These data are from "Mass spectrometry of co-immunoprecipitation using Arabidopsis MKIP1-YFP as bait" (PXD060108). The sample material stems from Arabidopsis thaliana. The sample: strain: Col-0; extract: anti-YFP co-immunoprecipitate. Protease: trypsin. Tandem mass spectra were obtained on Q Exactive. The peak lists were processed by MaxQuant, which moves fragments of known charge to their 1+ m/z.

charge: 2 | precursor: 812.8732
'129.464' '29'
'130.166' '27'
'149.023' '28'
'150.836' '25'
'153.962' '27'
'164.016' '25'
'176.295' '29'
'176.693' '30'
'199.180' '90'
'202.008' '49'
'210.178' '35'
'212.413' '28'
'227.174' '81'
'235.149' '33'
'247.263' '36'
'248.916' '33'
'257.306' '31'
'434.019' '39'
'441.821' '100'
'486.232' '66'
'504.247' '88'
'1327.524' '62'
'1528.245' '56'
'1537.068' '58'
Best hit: LIAADEDTYEPMEK [toss-up, 60%]
Measured neutral mass: 1623.732 Da
Matched peaks: 504.247: y4 | 1327.524: y11 | 227.174: b2 | 486.232: y4-H2O | 199.180: a2